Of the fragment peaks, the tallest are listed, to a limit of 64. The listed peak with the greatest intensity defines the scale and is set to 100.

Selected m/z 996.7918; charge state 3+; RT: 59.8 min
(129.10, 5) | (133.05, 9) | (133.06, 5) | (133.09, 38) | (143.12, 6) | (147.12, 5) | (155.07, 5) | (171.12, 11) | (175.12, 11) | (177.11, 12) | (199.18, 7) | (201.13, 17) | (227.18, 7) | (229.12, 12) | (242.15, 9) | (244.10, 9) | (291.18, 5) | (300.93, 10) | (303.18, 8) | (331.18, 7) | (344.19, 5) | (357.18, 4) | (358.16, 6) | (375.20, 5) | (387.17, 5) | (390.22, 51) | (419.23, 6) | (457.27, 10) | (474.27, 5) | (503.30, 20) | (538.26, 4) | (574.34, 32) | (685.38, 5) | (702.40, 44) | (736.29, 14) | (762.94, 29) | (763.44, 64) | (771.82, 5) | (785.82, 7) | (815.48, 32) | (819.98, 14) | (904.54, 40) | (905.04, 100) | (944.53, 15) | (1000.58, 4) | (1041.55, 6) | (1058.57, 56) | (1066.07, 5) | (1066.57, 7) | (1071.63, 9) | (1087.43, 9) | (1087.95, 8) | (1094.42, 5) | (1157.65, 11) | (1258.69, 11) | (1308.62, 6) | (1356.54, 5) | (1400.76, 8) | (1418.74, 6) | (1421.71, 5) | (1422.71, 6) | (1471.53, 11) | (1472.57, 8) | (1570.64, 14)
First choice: DLEEC(cam)YHFFDDVC(cam)TVNEIQALSQR
Posterior probability: 99%
PTMs: carbamidomethylation on C5 and carbamidomethylation on C13
Bonds covered: 16 of 23
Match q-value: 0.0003
Protein match: Transcriptional repressor (yerC, A0A1D2LXI4)
Position in protein: 23-46
Protein's organism: Brochothrix thermosphacta
Residues the ladder does not order: D1-L2, E4-D10
Marked peaks:
(129.10, 5) = ? | (133.05, 9) = immonium C(cam) | (133.06, 5) = ? | (133.09, 38) = ? | (143.12, 6) = ? | (147.12, 5) = ? | (155.07, 5) = ? | (171.12, 11) = ? | (175.12, 11) = y1 | (177.11, 12) = ? | (199.18, 7) = ? | (201.13, 17) = a2 | (227.18, 7) = ? | (229.12, 12) = b2 | (242.15, 9) = int(IQ) | (244.10, 9) = ? | (291.18, 5) = ? | (300.93, 10) = ? | (303.18, 8) = y2 | (331.18, 7) = ? | (344.19, 5) = ? | (357.18, 4) = int(NEI) | (358.16, 6) = b3 | (375.20, 5) = ? | (387.17, 5) = ? | (390.22, 51) = y3 | (419.23, 6) = ? | (457.27, 10) = ? | (474.27, 5) = ? | (503.30, 20) = y4 | (538.26, 4) = ? | (574.34, 32) = y5 | (685.38, 5) = y6-NH3 | (702.40, 44) = y6 | (736.29, 14) = b11 2+ | (762.94, 29) = ? | (763.44, 64) = ? | (771.82, 5) = ? | (785.82, 7) = b12 2+ | (815.48, 32) = y7 | (819.98, 14) = ? | (904.54, 40) = ? | (905.04, 100) = ? | (944.53, 15) = y8 | (1000.58, 4) = ? | (1041.55, 6) = y9-NH3 | (1058.57, 56) = y9 | (1066.07, 5) = ? | (1066.57, 7) = ? | (1071.63, 9) = ? | (1087.43, 9) = ? | (1087.95, 8) = ? | (1094.42, 5) = ? | (1157.65, 11) = y10 | (1258.69, 11) = y11 | (1308.62, 6) = ? | (1356.54, 5) = b10 | (1400.76, 8) = ? | (1418.74, 6) = y12 | (1421.71, 5) = ? | (1422.71, 6) = ? | (1471.53, 11) = ? | (1472.57, 8) = ? | (1570.64, 14) = b12

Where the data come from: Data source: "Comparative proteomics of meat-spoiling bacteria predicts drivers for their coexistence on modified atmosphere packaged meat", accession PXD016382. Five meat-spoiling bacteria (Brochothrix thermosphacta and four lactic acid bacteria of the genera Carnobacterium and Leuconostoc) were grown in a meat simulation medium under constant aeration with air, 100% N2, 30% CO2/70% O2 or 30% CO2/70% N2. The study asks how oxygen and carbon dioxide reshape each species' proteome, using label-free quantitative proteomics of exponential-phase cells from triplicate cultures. Recorded for this sample: material: bacterial cells; medium: meat simulation medium; time: exponential growth phase. Proteolytic enzyme: trypsin. The fragmentation method was HCD, and the measurements were made on Q Exactive HF-X.